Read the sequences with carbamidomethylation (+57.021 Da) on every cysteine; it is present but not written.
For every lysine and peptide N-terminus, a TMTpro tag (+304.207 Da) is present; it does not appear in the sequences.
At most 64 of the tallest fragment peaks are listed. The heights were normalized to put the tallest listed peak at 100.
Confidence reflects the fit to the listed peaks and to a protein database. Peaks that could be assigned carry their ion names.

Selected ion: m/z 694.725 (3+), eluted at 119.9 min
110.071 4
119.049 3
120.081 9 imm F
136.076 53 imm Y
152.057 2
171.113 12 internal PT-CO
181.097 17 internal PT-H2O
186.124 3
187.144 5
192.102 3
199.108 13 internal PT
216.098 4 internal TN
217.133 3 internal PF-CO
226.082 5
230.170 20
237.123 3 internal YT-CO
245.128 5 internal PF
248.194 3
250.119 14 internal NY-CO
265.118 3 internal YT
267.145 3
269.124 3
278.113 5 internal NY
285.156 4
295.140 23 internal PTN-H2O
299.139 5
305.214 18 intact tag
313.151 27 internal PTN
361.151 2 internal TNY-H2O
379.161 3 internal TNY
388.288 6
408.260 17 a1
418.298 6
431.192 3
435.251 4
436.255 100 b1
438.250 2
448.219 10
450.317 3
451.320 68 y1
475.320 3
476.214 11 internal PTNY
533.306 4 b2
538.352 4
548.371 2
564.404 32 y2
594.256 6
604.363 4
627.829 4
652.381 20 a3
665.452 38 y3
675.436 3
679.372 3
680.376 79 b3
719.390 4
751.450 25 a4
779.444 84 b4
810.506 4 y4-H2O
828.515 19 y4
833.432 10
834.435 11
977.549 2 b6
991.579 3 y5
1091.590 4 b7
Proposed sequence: MPFVPTNYYTLK
P(correct): 99%
Also possible: n/a
PTMs: only the fixed ones | Intensity explained: 83% | Cleavages seen: 10 of 11 | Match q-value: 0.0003 | From protein: Aminomethyltransferase, mitochondrial (AMT, P48728) | Position in protein: 392-403 | Taxon: Homo sapiens | Observed mass: 2081.153 Da | Stretches of unproven order: P5-T6

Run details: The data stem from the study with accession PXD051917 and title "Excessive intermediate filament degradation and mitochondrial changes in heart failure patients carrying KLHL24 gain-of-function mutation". Material from Homo sapiens was analysed. Cardiomyocytes were lysed in SDS, reduced, alkylated, digested with trypsin, labelled with TMTpro, pooled and split into 20 high-pH fractions. FFPE heart tissue was digested label-free. Both were run on nanoLC C18 with Orbitrap Exploris 480 DDA. Enzyme: trypsin. Instrument: Orbitrap Exploris 480, HCD.